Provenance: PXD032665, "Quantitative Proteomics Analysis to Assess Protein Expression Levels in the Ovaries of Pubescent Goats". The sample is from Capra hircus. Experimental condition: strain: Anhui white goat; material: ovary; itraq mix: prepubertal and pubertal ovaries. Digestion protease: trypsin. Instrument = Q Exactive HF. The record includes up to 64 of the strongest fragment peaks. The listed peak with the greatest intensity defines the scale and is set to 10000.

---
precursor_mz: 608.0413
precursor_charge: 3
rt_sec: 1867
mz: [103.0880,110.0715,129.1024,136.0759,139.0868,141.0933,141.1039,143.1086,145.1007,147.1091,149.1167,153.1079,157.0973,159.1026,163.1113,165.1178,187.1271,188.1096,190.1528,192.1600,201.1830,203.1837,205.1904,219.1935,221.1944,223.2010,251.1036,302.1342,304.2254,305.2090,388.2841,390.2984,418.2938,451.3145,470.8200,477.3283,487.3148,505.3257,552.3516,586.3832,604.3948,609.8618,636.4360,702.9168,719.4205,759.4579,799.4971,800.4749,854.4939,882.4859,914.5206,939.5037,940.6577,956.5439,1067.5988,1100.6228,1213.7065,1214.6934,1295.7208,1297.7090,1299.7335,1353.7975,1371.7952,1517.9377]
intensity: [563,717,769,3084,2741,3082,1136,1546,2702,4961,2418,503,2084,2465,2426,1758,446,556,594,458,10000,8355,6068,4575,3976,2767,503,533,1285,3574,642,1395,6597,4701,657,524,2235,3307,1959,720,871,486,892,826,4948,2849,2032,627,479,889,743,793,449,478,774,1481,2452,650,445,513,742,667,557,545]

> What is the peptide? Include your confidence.
(itraq8)-LSVDYGK(itraq8)K(itraq8), 99%

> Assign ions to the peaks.
451.3145 y1 | 470.8200 y3++ | 552.3516 y4++ | 609.8618 y5++ | 702.9168 y7++ | 418.2938 b1 | 505.3257 b2 | 604.3948 b3 | 719.4205 b4 | 882.4859 b5 | 939.5037 b6 | 1371.7952 b7 | 487.3148 b2-H2O | 586.3832 b3-H2O | 1353.7975 b7-H2O | 390.2984 a1 | 477.3283 a2 | 302.1342 internal-SVD | 136.0759 Y immonium | 305.2090 whole tag

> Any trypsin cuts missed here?
Yes; the enzyme missed 1, after K7.